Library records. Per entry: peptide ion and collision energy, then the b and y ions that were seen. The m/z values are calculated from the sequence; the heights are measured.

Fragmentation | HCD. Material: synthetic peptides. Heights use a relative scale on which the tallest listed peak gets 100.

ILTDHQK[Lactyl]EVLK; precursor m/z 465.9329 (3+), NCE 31
147.113 100 y1
227.175 13 b2
260.197 11 y2
328.223 1 b3
354.687 1 b6 2+
359.265 9 y3
477.274 37 y7 2+
488.308 3 y4
534.788 5 y8 2+
585.312 50 y9 2+
625.343 1 b10 2+
641.854 50 y10 2+
688.424 6 y5
816.483 14 y6
953.541 2 y7
1037.526 1 b8
1068.568 1 y8
1136.595 5 b9

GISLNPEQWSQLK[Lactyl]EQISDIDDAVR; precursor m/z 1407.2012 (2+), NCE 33
171.113 18 b2
175.119 48 y1
258.145 34 b3
274.187 13 y2
345.224 86 y3
371.229 7 b4
460.251 85 y4
485.272 13 b5
575.278 46 y5
688.362 72 y6
803.389 31 y7
839.426 8 b8
890.421 100 y8
1003.505 35 y9
1025.505 6 b9
1131.564 38 y10
1260.607 69 y11
1460.723 56 y12
1573.807 23 y13
1701.865 10 y14
1788.897 21 y15
1974.977 11 y16

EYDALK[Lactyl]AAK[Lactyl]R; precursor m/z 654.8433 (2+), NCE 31
175.119 70 y1
293.113 7 b2
375.235 12 y2
408.140 18 b3
415.758 3 y6 2+
446.272 40 y3
451.277 2 y7 2+
479.177 6 b4
517.309 100 y4
592.261 6 b5
717.425 94 y5
792.377 3 b6
830.509 40 y6
863.415 2 b7
901.547 17 y7
1016.573 58 y8

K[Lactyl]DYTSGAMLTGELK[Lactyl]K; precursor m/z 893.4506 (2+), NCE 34
147.113 8 y1
316.150 100 b2
347.229 42 y2
460.313 29 y3
479.214 68 b3
496.278 2 y8 2+
580.261 8 b4
589.356 7 y4
646.377 37 y5
724.315 2 b6
747.425 51 y6
795.352 4 b7
860.509 32 y7
991.549 33 y8
1062.586 18 y9
1119.608 50 y10
1206.640 62 y11
1307.688 42 y12
1470.751 24 y13
1585.778 9 y14

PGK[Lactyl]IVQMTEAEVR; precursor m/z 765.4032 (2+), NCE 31
155.081 6 b2
175.119 21 y1
274.187 16 y2
355.198 100 b3
403.230 3 y3
418.203 1 y7 2+
468.282 36 b4
474.267 7 y4
482.232 1 y8 2+
567.350 11 b5
588.308 1 y10 2+
603.310 5 y5
628.813 1 b11 2+
688.366 1 y11 2+
695.409 5 b6
704.357 20 y6
716.877 1 y12 2+
826.449 2 b7
835.398 18 y7
927.497 1 b8
963.456 38 y8
1056.539 1 b9
1062.525 47 y9
1127.577 1 b10
1175.609 20 y10
1355.688 1 b12
1375.725 1 y11
1432.746 7 y12

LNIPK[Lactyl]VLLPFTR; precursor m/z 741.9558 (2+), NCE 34
175.119 25 y1
228.134 90 b2
423.235 9 y3
520.288 33 y4
571.850 39 y9 2+
633.372 17 y5
746.456 32 y6
845.524 40 y7
1045.641 16 y8
1142.693 100 y9

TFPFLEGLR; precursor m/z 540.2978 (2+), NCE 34
175.119 7 y1
249.123 8 b2
288.203 1 y2
345.224 15 y3
416.240 34 y7 2+
474.267 19 y4
489.774 1 y8 2+
587.351 53 y5
734.420 49 y6
831.472 100 y7
978.541 1 y8

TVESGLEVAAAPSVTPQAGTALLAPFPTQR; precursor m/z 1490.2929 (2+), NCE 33
175.119 30 y1
201.123 20 b2
330.166 14 b3
501.278 38 y4
587.304 19 b6
716.346 25 b7
745.399 100 y6
816.436 55 y7
929.520 29 y8
1567.859 48 y15
1668.907 27 y16
1952.060 41 y19

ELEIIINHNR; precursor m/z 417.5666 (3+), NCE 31
175.119 45 y1
213.614 10 y3 2+
243.134 62 b2
270.635 19 y4 2+
289.162 27 y2
327.178 75 y5 2+
383.720 60 y6 2+
426.221 24 y3
440.262 24 y7 2+
485.261 1 b4
504.783 15 y8 2+
540.264 100 y4
561.325 1 y9 2+
653.348 83 y5
711.429 1 b6
766.432 22 y6
879.516 2 y7

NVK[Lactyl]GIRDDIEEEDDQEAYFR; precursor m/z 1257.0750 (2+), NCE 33
175.119 36 y1
322.187 15 y2
556.288 30 y4
813.389 100 y6
928.416 47 y7
970.495 50 b8
1543.655 30 y12
1585.734 36 b13
1700.761 53 b14

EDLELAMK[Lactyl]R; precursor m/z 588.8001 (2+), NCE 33
175.119 32 y1
245.077 41 b2
358.161 15 b3
375.235 15 y2
487.203 6 b4
506.276 40 y3
577.313 96 y4
690.397 100 y5
819.439 52 y6
932.523 19 y7
1047.550 5 y8

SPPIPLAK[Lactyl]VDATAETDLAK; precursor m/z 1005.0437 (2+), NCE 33
147.113 6 y1
185.092 44 b2
218.150 8 y2
282.145 100 b3
331.234 6 y3
395.229 42 b4
446.261 4 y4
492.282 2 b5
547.309 10 y5
605.366 3 b6
667.346 1 y12 2+
676.351 6 y6
676.403 4 b7
702.864 1 y13 2+
747.388 9 y7
807.933 18 y15 2+
848.436 9 y8
876.519 4 b8
919.473 18 y9
961.528 12 y18 2+
975.587 2 b9
1034.500 25 y10
1090.614 1 b10
1133.568 24 y11
1161.651 1 b11
1333.685 19 y12
1404.722 16 y13
1517.806 4 y14
1614.859 74 y15
1678.853 1 b16
1727.943 3 y16
1824.995 11 y17